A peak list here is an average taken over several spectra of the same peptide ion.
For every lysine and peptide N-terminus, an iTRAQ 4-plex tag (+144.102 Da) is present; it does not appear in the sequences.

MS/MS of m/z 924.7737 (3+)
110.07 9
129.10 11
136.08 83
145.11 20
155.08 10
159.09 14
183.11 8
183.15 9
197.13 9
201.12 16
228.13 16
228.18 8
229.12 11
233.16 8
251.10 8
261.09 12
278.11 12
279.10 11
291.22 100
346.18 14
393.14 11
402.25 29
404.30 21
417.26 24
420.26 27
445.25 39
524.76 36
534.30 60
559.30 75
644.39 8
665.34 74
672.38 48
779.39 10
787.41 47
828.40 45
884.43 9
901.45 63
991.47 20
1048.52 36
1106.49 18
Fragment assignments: {"291.22": "y1", "420.26": "y2", "534.30": "y3", "665.34": "y4", "828.40": "y5", "991.47": "y6", "1106.49": "y7", "346.18": "b2", "445.25": "b3", "559.30": "b4", "672.38": "b5", "787.41": "b6", "901.45": "b7", "1048.52": "b8", "402.25": "y2-H2O", "884.43": "b7-NH3", "417.26": "a3", "644.39": "a5", "201.12": "LD-CO internal", "228.13": "NL internal", "229.12": "LD internal", "251.10": "YD-CO internal", "278.11": "NY internal", "279.10": "YD internal", "393.14": "NYD internal", "136.08": "immonium Y", "145.11": "whole tag"}
Putative peptide: SNVNLDNFLNYDIDYYMNEK
Conf.: 99%
Mods: only the fixed ones
Formula: C118[13C]6H182N28[15N]2O40S
Monoisotopic mass: 2771.2992 Da
Intensity explained: 85%
Backbone bonds with an ion: 14 of 19

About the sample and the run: Sampled organism(s): Plasmodium falciparum. Precursor fragmentation: HCD.